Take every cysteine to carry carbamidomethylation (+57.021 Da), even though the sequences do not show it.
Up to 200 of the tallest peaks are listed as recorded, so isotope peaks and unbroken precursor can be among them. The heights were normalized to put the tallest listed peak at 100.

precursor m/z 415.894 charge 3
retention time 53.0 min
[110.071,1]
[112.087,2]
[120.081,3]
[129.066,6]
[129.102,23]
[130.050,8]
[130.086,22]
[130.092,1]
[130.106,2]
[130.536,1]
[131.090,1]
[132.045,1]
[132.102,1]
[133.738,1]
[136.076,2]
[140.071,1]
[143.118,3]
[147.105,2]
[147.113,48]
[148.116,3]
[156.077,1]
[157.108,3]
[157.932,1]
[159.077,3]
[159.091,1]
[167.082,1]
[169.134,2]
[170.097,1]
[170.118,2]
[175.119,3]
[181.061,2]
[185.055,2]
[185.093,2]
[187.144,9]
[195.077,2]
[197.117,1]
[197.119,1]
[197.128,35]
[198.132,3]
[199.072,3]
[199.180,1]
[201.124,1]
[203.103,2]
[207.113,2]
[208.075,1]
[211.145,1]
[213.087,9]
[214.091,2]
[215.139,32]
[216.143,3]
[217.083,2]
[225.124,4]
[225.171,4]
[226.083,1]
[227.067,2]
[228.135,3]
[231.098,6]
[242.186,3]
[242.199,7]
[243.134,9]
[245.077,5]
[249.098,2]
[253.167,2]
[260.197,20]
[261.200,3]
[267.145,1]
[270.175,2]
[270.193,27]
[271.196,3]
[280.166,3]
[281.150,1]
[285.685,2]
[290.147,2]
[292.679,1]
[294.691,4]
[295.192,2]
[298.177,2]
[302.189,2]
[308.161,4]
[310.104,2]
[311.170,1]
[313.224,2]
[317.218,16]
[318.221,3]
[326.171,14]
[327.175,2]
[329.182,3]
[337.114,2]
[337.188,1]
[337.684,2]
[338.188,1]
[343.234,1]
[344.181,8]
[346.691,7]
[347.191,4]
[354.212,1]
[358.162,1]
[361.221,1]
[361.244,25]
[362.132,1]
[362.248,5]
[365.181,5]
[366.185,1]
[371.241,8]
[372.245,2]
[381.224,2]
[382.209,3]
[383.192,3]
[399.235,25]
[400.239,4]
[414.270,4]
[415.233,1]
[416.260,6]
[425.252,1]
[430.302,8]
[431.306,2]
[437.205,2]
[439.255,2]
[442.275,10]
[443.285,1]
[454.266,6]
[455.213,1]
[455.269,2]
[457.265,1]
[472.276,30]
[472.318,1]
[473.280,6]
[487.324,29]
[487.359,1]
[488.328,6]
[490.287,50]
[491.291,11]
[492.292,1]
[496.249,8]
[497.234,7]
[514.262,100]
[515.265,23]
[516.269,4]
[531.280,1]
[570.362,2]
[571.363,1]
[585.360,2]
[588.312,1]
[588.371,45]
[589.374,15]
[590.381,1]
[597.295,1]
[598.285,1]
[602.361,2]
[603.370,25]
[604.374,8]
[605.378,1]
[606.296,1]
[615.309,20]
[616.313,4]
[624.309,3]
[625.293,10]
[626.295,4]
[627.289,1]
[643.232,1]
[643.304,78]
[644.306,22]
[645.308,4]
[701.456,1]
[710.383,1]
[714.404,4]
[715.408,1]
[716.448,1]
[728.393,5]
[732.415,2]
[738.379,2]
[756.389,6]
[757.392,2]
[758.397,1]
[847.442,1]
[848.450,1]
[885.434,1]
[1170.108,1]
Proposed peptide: RLEDELETLK
Probability correct: 99%
PTMs: none
Theoretical neutral mass: 1244.6612 Da
Bond coverage: 8 of 9
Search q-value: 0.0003
Measured neutral mass: 1244.660 Da
Stretches of unproven order: R1-L2
Identified fragments:
y1 147.113
y2 260.197
y3 361.244
y4 490.287
y5 603.370
y5 2+ 302.189
y6 732.415
y7 847.442
b2 270.193
b3 399.235
b4 514.262
b5 643.304
b6 756.389
b7 885.434
y1-H2O 129.102
y1-NH3 130.086
y2-H2O 242.186
y3-H2O 343.234
y4-H2O 472.276
y5-H2O 585.360
y6-H2O 714.404
b2-NH3 253.167
b3-H2O 381.224
b3-NH3 382.209
b4-H2O 496.249
b4-NH3 497.234
b5-H2O 625.293
b6-H2O 738.379
a2 242.199
a3 371.241
a5 615.309
a6 728.393
TL-CO internal 187.144
TL-H2O internal 197.128
ET-CO internal 203.103
ET-H2O internal 213.087
TL internal 215.139
ED-CO internal 217.083
LE-H2O internal 225.124
ED-H2O internal 227.067
ET internal 231.098
LE internal 243.134
ED internal 245.077
LET-H2O internal 326.171
LET internal 344.181
LED internal 358.162
LETL internal 457.265
R-NH3 immonium 112.087
y1 isotope 148.116
TL-H2O internal isotope 198.132
ET-H2O internal isotope 214.091
TL internal isotope 216.143
y2 isotope 261.200
b2 isotope 271.196
LET-H2O internal isotope 327.175
y3 isotope 362.248
a3 isotope 372.245
b3 isotope 400.239
y4-H2O isotope 473.280
y4 isotope 491.291
y4 2nd isotope 492.292
b4 isotope 515.265
b4 2nd isotope 516.269
y5 isotope 604.374
y5 2nd isotope 605.378
a5 isotope 616.313
b5-H2O isotope 626.295
b5 isotope 644.306
b5 2nd isotope 645.308
y6-H2O isotope 715.408
b6 isotope 757.392
b6 2nd isotope 758.397

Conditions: The protein sample was treated with trypsin for digestion. Instrument: Orbitrap Exploris 480, HCD.